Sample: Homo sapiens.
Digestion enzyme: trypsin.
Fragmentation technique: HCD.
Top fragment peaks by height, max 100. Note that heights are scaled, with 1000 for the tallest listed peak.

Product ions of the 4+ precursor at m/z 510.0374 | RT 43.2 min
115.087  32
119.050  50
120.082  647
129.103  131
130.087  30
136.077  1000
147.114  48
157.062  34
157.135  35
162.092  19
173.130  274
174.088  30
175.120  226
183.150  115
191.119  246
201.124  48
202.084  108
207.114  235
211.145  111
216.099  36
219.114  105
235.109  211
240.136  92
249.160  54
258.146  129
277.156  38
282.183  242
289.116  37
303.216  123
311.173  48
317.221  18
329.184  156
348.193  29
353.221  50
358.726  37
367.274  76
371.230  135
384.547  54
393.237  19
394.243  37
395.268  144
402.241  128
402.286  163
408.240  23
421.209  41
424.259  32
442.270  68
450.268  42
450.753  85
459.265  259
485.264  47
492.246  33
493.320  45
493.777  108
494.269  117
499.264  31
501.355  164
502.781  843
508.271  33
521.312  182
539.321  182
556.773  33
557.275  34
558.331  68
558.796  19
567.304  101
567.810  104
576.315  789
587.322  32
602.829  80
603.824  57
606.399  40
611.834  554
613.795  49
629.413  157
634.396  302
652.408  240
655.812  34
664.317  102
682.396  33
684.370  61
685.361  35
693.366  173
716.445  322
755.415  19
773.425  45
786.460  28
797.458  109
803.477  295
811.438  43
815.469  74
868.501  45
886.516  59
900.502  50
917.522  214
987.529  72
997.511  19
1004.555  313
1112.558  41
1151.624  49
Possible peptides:
#1 EKPLALYAFSNSSQVVKR - 95%
Modifications: none | Elemental formula: C92H149N25O27 | Protein match: Aldehyde dehydrogenase family 3 member B1 (ALDH3B1, P43353) | Protein's organism: Homo sapiens | Observed mass: 2036.120 Da
Peak labels: 120.082 (imm F), 136.077 (imm Y), 174.088 (int. SN-CO), 175.120 (y1), 183.150 (int. PL-CO), 191.119 (int. AF-CO), 202.084 (int. SN), 207.114 (int. YA-CO), 211.145 (int. PL), 216.099 (int. SQ), 219.114 (int. AF), 235.109 (int. YA), 240.136 (b2-H2O), 249.160 (int. LY-CO), 258.146 (b2), 277.156 (int. LY), 282.183 (int. PLA), 289.116 (int. SNS), 303.216 (y2), 348.193 (int. ALY), 358.726 (y6++), 384.547 (y10+++), 393.237 (y7-H2O++), 395.268 (int. PLAL), 402.241 (y7++), 402.286 (y3), 408.240 (b7++), 450.753 (y8-NH3++), 459.265 (y8++), 493.777 (y9-H2O++), 494.269 (y9-NH3++), 501.355 (y4), 502.781 (y9++), 521.312 (b5-H2O), 539.321 (b5), 558.331 (int. PLALY), 576.315 (y10++), 602.829 (y11-H2O++), 611.834 (y11++), 629.413 (y5), 634.396 (b6-H2O), 652.408 (b6), 693.366 (y12++), 716.445 (y6), 797.458 (b7-H2O), 803.477 (y7), 815.469 (b7), 868.501 (b8-H2O), 886.516 (b8), 900.502 (y8-NH3), 917.522 (y8), 987.529 (y9-NH3), 1004.555 (y9), 1151.624 (y10)